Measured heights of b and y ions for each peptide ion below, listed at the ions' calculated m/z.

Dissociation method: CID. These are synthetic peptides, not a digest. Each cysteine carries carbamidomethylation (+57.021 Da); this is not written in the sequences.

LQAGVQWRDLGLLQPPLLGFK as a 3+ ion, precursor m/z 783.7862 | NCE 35
242.150 4 b(2)
289.189 1 y(5)²⁺
294.181 1 y(2)
313.187 1 b(3)
337.715 1 y(6)²⁺
351.203 2 y(3)
370.208 1 b(4)
386.242 3 y(7)²⁺
450.271 1 y(8)²⁺
464.287 2 y(4)
469.277 2 b(5)
470.262 1 b(8)²⁺
506.813 2 y(9)²⁺
527.775 1 b(9)²⁺
563.355 1 y(10)²⁺
577.371 1 y(5)
584.317 4 b(10)²⁺
591.866 2 y(11)²⁺
597.336 2 b(6)
612.828 9 b(11)²⁺
648.408 2 y(12)²⁺
669.370 37 b(12)²⁺
674.424 4 y(6)
725.912 41 b(13)²⁺
771.476 100 y(7)
783.972 1 y(14)²⁺
789.941 1 b(14)²⁺
838.468 1 b(15)²⁺
877.012 5 y(15)²⁺
886.994 1 b(16)²⁺
899.535 26 y(8)
939.516 1 b(8)
943.536 1 b(17)²⁺
990.575 2 y(17)²⁺
1000.078 4 b(18)²⁺
1012.619 12 y(9)
1019.086 10 y(18)²⁺
1028.589 2 b(19)²⁺
1054.604 35 y(19)²⁺
1125.703 1 y(10)
1167.627 3 b(10)
1182.724 3 y(11)
1224.648 2 b(11)
1295.809 1 y(12)
1337.732 7 b(12)
1410.836 1 y(13)
1450.817 2 b(13)
1578.875 1 b(14)

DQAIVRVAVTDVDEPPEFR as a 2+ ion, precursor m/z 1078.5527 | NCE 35
315.130 1 b(3)
322.187 6 y(2)
428.214 1 b(4)
451.230 1 y(3)
527.282 1 b(5)
527.306 1 b(10)²⁺
548.283 5 y(4)
552.254 1 y(9)²⁺
645.336 100 y(5)
652.312 1 y(11)²⁺
683.383 4 b(6)
737.365 1 y(13)²⁺
756.389 14 b(14)²⁺
774.378 66 y(6)
782.452 2 b(7)
804.915 2 b(15)²⁺
815.415 1 y(14)²⁺
853.441 2 b(16)²⁺
853.489 2 b(8)
864.949 3 y(15)²⁺
889.405 3 y(7)
917.963 2 b(17)²⁺
921.491 1 y(16)²⁺
952.557 3 b(9)
957.010 5 y(17)²⁺
988.473 37 y(8)
991.497 3 b(18)²⁺
1053.605 11 b(10)
1103.500 4 y(9)
1168.632 38 b(11)
1204.548 5 y(10)
1267.700 9 b(12)
1303.616 1 y(11)
1382.727 61 b(13)
1473.722 2 y(13)
1511.770 34 b(14)
1608.823 1 b(15)
1629.823 1 y(14)
1705.875 1 b(16)
1834.918 3 b(17)
1981.987 1 b(18)

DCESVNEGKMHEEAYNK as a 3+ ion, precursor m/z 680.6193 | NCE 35
248.132 2 y(4)²⁺
261.156 2 y(2)
276.065 12 b(2)
377.174 1 y(6)²⁺
405.107 7 b(3)
424.219 2 y(3)
445.704 3 y(7)²⁺
492.139 3 b(4)
495.256 6 y(4)
510.209 1 b(9)²⁺
511.224 3 y(8)²⁺
575.271 2 y(9)²⁺
575.729 2 b(10)²⁺
591.208 1 b(5)
603.782 15 y(10)²⁺
624.299 10 y(5)
644.258 8 b(11)²⁺
668.304 21 y(11)²⁺
705.251 1 b(6)
708.780 5 b(12)²⁺
725.325 41 y(12)²⁺
753.341 10 y(6)
773.301 4 b(13)²⁺
774.859 24 y(13)²⁺
808.819 8 b(14)²⁺
818.375 85 y(14)²⁺
834.293 3 b(7)
882.896 100 y(15)²⁺
890.351 11 b(15)²⁺
890.400 11 y(7)
891.315 3 b(8)
947.373 13 b(16)²⁺
962.912 1 y(16)²⁺
1019.410 1 b(9)
1021.441 4 y(8)
1149.536 1 y(9)
1150.450 2 b(10)
1206.557 1 y(10)
1287.509 1 b(11)
1335.600 1 y(11)
1416.552 1 b(12)
1449.643 1 y(12)